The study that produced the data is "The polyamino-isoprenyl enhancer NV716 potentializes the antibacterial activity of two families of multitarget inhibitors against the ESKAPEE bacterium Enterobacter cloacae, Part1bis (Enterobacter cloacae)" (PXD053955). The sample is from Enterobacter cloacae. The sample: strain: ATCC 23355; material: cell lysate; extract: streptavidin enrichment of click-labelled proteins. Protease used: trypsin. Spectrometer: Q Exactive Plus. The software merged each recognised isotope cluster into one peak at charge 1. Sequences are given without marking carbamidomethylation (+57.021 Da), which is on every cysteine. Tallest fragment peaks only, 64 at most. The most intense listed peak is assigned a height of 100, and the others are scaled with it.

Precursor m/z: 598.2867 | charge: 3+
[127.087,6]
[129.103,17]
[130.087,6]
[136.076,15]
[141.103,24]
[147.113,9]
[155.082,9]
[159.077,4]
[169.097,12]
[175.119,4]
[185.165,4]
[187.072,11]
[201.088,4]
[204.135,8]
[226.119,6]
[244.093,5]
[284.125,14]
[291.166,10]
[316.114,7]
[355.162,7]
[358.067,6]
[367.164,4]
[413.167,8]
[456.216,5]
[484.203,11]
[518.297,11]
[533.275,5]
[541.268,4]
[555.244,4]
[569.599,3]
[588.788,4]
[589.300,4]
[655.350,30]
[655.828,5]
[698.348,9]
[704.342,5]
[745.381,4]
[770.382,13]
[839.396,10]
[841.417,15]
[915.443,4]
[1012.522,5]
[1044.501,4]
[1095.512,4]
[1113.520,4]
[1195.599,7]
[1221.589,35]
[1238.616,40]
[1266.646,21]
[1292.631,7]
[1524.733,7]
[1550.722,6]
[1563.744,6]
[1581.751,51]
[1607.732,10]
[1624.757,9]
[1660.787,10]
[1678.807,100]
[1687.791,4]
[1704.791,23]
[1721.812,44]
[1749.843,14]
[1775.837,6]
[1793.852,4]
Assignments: no assignments
Peptide call: no confident match